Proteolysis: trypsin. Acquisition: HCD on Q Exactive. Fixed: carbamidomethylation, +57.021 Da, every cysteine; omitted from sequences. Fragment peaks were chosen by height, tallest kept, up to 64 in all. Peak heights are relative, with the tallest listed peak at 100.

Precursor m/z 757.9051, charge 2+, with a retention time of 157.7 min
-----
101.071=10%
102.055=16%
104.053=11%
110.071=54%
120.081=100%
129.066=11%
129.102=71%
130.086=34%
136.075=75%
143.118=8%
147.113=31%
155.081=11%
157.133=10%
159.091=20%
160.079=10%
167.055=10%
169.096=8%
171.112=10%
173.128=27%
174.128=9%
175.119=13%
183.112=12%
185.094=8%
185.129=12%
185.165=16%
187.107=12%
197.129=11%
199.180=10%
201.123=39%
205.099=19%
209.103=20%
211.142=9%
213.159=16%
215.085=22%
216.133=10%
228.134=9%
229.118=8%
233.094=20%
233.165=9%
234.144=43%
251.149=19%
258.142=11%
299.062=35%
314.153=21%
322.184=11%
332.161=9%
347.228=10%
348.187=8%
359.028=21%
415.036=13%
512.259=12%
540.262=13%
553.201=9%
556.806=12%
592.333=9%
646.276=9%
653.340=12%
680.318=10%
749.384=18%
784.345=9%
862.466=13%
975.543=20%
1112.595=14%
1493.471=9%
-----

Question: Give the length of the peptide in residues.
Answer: A total of 13 residues.

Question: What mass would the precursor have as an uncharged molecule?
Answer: The m/z less the proton mass (1.00728), all multiplied by 2, is 1513.796 Da.

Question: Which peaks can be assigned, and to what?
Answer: imm E (102.06), imm M (104.05), imm H (110.07), y_1-H2O+ (129.10), y_1-NH3+ (130.09), y_1+ (147.11), a_2+ (205.10), b_2-H2O+ (215.09), y_2-H2O+ (216.13), b_2+ (233.09), y_2+ (234.14), b_3-H2O+ (314.15), int AHL (322.18), b_3+ (332.16), y_3+ (347.23), a_5+ (512.26), b_5+ (540.26), y_9++ (556.81), y_10++ (592.33), b_6+ (653.34), y_6+ (749.38), y_7+ (862.47), y_8+ (975.54), y_9+ (1112.60)

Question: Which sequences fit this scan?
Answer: MTVAHLIECLLSK (prob. 0.99)

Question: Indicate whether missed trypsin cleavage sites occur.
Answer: Count: 0.

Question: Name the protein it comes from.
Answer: DNA-directed RNA polymerase subunit beta (I6ZVJ0), residues 711 to 723 (shared; other genes: 1).